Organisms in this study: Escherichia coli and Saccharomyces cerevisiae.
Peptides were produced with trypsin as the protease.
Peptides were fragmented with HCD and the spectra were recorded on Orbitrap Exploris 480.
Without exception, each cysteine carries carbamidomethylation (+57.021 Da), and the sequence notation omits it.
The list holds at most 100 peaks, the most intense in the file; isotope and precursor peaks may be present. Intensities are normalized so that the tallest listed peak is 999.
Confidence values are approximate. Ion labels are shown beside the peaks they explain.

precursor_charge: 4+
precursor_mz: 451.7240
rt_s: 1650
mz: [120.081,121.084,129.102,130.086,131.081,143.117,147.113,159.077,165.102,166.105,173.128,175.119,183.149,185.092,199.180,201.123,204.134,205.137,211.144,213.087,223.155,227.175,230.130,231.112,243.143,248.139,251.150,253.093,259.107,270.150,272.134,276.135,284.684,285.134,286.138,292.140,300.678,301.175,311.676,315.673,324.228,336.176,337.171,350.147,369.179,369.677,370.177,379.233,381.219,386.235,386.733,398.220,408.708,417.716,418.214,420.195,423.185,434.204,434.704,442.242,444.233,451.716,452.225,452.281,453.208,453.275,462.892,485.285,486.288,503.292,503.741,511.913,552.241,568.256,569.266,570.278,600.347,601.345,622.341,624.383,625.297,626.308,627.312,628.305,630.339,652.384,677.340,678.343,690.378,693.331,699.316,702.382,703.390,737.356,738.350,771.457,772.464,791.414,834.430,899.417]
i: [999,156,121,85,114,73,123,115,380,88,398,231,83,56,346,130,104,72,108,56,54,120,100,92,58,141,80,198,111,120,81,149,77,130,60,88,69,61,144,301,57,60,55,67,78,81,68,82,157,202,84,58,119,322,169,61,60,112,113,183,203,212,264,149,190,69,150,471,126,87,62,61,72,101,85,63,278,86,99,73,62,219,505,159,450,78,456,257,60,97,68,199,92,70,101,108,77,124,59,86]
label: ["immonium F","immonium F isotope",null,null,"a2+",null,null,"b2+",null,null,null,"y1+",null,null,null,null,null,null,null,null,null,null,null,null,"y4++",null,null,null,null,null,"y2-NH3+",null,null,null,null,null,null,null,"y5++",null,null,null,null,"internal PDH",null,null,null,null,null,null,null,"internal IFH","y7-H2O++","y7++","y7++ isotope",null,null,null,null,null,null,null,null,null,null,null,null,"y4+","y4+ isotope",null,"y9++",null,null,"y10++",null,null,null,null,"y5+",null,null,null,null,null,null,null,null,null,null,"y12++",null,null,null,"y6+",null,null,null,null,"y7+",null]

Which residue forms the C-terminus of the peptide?
Residue: arginine (R).

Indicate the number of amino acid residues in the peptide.
Length: 16 residues.

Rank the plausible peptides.
ASIFHIEGDPDHPVNR [high]

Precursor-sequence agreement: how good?
Referenced to the computed m/z of 451.7248, the error is -1.7 ppm.

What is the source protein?
Formate dehydrogenase-O major subunit (fdoG, P32176, Escherichia coli), residues 73 to 88.

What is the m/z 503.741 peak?
mz=503.741; ion=y9++; description=the last 9 residues (GDPDHPVNR), charge 2+